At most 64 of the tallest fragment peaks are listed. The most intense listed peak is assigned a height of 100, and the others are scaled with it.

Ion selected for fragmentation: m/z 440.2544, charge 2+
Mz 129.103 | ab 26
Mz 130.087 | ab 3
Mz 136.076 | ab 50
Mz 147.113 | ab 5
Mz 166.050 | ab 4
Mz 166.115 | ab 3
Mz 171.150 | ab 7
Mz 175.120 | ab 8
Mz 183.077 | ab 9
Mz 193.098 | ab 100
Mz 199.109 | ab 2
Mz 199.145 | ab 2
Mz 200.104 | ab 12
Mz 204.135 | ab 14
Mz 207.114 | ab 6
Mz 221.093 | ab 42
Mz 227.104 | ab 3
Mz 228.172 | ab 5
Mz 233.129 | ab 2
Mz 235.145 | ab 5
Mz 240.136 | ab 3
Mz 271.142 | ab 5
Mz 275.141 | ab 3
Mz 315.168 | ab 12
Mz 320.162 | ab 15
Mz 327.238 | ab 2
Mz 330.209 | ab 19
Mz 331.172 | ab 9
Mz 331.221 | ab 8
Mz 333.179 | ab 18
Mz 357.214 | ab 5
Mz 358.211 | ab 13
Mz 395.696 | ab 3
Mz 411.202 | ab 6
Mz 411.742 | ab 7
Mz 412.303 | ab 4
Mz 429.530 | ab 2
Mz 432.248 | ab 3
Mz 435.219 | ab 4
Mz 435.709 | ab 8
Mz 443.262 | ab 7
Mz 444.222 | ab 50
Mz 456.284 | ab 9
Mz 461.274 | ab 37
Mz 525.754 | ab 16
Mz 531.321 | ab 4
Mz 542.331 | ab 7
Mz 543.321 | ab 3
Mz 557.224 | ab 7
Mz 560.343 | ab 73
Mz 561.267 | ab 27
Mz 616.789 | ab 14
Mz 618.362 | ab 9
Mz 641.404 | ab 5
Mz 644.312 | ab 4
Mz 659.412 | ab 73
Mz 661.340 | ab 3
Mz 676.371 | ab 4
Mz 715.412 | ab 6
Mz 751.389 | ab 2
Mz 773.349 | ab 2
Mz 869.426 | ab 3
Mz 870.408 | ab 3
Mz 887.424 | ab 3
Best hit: GYVVKEGK
Reliability: confident, 99%
Elemental formula: C40H66N10O12
Calculated mass: 878.4862 Da
Intensity explained: 66%
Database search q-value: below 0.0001
Protein: DNA topoisomerase 1 (topA, A0A8S0X0G0)
Species: Acididesulfobacillus acetoxydans
Precursor neutral mass: 878.494 Da
Residues whose order the peaks leave open: none
Peak annotations: 129.103: y1-H2O; 130.087: y1-NH3; 136.076: Y immonium; 147.113: y1; 171.150: int VV-CO; 193.098: a2; 199.145: int VV; 204.135: y2; 221.093: b2; 228.172: int VK; 315.168: y3-H2O; 320.162: b3; 330.209: y6^2; 333.179: y3; 357.214: int VKE; 411.742: y7^2; 443.262: y4-H2O; 456.284: int VVKE; 461.274: y4; 542.331: y5-H2O; 543.321: y5-NH3; 560.343: y5; 641.404: y6-H2O; 659.412: y6; 676.371: b6

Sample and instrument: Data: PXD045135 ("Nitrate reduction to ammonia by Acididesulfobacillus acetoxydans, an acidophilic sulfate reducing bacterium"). Species of origin: Acididesulfobacillus acetoxydans. Recorded for this sample: strain: DSM 29876; material: cells; medium: anoxic basal medium with glycerol and yeast extract; time: mid-exponential phase; treatment: nitrate as electron acceptor (20 mM nitrate). The protease here was trypsin. Acquired on Orbitrap Exploris 480 with HCD.